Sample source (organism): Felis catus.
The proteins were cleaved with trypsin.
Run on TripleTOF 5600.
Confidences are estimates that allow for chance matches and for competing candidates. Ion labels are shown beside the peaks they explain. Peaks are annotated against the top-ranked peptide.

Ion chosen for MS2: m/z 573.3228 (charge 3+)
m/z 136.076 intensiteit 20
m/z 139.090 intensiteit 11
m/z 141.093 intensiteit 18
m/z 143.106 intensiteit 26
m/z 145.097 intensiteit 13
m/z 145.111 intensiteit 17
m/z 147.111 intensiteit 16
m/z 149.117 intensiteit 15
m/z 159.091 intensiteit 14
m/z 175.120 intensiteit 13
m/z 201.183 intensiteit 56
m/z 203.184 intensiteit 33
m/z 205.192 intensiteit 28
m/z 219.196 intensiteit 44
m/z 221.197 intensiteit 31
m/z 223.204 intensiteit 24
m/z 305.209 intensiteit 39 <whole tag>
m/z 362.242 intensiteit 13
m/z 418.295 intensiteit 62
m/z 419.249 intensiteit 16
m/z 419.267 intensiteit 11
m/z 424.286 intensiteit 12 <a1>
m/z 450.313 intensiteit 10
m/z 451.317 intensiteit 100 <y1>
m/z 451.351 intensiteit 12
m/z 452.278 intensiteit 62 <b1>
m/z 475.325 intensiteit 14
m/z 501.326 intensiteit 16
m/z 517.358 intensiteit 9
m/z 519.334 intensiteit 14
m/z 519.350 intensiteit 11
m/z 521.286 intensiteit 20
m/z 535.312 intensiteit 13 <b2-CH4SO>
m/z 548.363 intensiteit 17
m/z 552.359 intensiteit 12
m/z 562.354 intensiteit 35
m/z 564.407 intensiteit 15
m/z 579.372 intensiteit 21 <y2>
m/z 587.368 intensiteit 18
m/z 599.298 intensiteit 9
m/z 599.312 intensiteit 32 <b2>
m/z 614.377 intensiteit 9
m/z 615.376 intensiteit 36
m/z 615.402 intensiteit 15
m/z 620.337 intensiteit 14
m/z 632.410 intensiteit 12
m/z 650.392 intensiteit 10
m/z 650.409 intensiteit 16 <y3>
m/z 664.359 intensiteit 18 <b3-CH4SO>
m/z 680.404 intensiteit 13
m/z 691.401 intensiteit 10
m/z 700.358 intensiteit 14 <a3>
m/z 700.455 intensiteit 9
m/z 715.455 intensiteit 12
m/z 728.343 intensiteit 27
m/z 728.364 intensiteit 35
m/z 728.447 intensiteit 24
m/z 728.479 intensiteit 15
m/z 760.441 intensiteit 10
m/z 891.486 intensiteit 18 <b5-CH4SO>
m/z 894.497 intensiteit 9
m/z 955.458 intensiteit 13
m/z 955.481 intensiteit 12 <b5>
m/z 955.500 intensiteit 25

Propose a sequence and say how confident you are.
  [+304.2054]-FM[+15.9949]ELNLAQK[+304.2054] (99%)

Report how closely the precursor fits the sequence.
Using the theoretical m/z of 573.3304, one obtains an error of -13.3 ppm.

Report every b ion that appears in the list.
b1, b2 and b5.